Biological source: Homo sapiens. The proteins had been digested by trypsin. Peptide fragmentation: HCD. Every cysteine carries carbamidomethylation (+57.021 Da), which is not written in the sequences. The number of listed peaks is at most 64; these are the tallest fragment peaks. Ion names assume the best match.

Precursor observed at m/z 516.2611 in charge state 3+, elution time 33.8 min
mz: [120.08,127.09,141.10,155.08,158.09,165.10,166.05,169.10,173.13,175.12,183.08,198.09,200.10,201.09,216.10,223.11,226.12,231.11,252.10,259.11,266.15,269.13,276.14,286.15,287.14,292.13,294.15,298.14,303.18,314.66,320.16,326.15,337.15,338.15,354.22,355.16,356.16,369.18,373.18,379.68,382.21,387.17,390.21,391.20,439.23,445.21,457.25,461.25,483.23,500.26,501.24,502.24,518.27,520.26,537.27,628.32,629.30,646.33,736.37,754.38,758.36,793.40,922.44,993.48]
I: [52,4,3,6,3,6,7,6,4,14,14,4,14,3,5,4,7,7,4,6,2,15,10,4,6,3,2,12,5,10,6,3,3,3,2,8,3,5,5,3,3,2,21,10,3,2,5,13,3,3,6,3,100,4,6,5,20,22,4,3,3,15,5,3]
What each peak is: 120.08 imm F; 127.09 internal GP-CO; 141.10 internal PA-CO; 155.08 internal GP; 158.09 y1-NH3+; 169.10 internal PA; 175.12 y1+; 183.08 b2-NH3+; 198.09 internal QS-H2O; 200.10 b2+; 201.09 internal AE; 216.10 internal QS; 226.12 internal GPA; 269.13 b3-H2O+; 276.14 internal FQ; 286.15 y2-NH3+; 287.14 b3+; 298.14 internal PAE; 303.18 y2+; 314.66 y6-H2O++; 355.16 internal GPAE; 373.18 y3-NH3+; 382.21 b4-H2O+; 390.21 y3+; 439.23 b5-H2O+; 445.21 internal PAEF; 457.25 b5+; 461.25 y4+; 500.26 y5-H2O+; 501.24 y5-NH3+; 518.27 y5+; 537.27 b6-NH3+; 628.32 y6-H2O+; 629.30 y6-NH3+; 646.33 y6+; 736.37 b8-H2O+; 754.38 b8+; 793.40 y7+; 922.44 y8+; 993.48 y9+
First choice: AQSLGPAEFQGASQR
Estimated probability: 99%
Other candidates: none close
Modifications: none; Elemental formula: C65H103N21O23; Matched intensity: 82%; Bonds covered: 12 of 14; From protein: Serine/threonine-protein kinase PAK 6 (PAK6, Q9NQU5); Species: Homo sapiens; Order taken from the database: A1-Q2, L4-G5